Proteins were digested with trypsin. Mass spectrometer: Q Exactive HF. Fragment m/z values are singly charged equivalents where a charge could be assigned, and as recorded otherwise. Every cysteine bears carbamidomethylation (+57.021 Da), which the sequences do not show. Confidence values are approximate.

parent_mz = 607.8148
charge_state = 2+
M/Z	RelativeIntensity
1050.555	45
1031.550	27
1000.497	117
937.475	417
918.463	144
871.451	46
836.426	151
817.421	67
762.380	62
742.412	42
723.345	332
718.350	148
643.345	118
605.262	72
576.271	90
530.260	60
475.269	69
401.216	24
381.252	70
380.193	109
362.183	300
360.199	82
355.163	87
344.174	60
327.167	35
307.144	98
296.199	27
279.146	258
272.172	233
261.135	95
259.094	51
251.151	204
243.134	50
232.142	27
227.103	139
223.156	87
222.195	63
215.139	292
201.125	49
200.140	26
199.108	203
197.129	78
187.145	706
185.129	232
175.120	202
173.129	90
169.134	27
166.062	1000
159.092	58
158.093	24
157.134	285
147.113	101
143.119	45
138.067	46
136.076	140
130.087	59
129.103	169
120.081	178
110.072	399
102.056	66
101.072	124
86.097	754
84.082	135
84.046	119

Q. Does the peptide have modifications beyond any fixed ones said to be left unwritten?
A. The answer is no.

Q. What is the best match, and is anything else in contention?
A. TLEEVLEEPR (0.99)

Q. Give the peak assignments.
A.
175.120 y1
272.172 y2
401.216 y3
530.260 y4
643.345 y5
742.412 y6
871.451 y7
1000.497 y8
215.139 b2
158.093 y1-NH3
197.129 b2-H2O
187.145 a2
84.046 immonium E-H2O
86.097 immonium L/I
102.056 immonium E

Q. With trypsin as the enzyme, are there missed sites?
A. Missed cleavages: none.

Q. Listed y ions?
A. y1, y2, y3, y4, y5, y6, y7 and y8.

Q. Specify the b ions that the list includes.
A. b2.

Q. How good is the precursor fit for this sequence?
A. Computed m/z 607.8168, giving -3.3 ppm error.